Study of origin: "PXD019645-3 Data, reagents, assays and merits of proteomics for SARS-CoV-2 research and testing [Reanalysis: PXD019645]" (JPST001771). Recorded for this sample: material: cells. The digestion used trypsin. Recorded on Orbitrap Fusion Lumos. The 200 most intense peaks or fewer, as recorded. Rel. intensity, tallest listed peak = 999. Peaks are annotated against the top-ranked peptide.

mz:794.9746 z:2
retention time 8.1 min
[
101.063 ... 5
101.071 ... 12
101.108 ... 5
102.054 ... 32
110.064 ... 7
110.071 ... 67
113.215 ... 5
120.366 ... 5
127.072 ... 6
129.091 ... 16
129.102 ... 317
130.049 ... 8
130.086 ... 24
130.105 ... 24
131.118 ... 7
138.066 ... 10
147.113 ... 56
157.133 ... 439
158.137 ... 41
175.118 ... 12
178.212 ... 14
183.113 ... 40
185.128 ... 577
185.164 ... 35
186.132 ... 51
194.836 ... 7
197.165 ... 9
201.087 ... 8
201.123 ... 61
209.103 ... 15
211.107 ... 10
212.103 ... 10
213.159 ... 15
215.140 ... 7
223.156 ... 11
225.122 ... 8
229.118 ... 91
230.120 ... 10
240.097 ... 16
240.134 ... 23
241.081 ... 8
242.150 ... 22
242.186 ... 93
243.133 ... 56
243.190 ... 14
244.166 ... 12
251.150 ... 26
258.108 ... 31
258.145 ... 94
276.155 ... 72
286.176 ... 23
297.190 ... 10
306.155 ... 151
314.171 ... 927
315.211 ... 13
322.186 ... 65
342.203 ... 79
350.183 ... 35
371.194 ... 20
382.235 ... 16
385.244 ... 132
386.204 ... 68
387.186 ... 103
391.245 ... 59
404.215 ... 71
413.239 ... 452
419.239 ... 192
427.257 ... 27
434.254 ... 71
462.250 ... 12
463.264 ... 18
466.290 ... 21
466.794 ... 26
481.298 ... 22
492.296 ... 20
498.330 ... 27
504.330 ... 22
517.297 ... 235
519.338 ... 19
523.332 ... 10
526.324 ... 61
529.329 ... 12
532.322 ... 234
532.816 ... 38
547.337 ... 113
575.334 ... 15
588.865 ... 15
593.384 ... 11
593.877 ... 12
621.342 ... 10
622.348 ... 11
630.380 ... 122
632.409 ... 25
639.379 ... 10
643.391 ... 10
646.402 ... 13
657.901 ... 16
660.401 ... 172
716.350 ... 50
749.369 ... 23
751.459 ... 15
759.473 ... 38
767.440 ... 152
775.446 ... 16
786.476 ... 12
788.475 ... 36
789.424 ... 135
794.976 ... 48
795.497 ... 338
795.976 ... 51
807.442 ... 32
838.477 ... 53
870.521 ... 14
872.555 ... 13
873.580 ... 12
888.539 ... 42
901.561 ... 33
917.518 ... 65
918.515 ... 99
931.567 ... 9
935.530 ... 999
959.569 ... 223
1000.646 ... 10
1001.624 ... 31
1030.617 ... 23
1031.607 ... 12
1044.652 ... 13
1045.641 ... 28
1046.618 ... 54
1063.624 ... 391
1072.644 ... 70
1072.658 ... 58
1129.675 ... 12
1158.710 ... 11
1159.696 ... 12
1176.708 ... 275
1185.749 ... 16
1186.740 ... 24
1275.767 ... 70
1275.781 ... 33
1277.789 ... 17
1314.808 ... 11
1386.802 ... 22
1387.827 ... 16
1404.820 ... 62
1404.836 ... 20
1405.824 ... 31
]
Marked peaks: 147.113: y1 +K, 276.155: y2 +E, 404.215: y3 +Q, 517.297: y4 +L, 630.380: y5 +I, 767.440: y6 +H, 838.477: y7 +A, 935.530: y8 +P, 1063.624: y9 +K, 1176.708: y10 +I, 1275.781: y11 +V, 1404.820: y12 +E, 185.128: b2 +AL, 314.171: b3 +E, 413.239: b4 +V, 526.324: b5 +I, 959.569: b9, 1072.658: b10 +I, 129.102: y1-H2O, 130.086: y1-NH3, 258.145: y2-H2O, 386.204: y3-H2O, 387.186: y3-NH3, 917.518: y8-H2O, 1386.802: y12-H2O, 157.133: a2, 286.176: a3, 385.244: a4, 498.330: a5, 931.567: a9, 1044.652: a10, 794.976: p^2+, 185.164: internal-VI-CO, 201.123: internal-EV-CO, 209.103: internal-AH, 211.107: internal-EV-H2O, 213.159: internal-VI, 215.140: internal-LE-CO, 223.156: internal-HI-CO, 225.122: internal-LE-H2O, 229.118: internal-EV, 240.097: internal-QE-H2O, 242.150: internal-LQ, 242.186: internal-IK, 243.133: internal-LE, 251.150: internal-HI, 258.108: internal-QE, 297.190: internal-KPA, 306.155: internal-PAH, 322.186: internal-AHI, 342.203: internal-LEV, 371.194: internal-LQE, 419.239: internal-PAHI, 492.296: internal-HILQ, 532.322: internal-PAHIL, 101.071: imm(Q), 101.108: imm(K), 102.054: imm(E), 110.071: imm(H), 130.105: y1-H2O isotope, 158.137: a2 isotope, 186.132: b2 isotope, 230.120: internal-EV isotope, 243.190: internal-IK isotope, 1405.824: y12 isotope
Peptide: ALEVIKPAHILQEK
Probability correct: 99%
Could also be: -
Mods: none | Elemental formula: C73H125N19O20 | Calculated monoisotopic mass: 1587.9348 Da | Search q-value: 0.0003 | Observed mass: 1587.935 Da | Order not shown by the fragments: A1-L2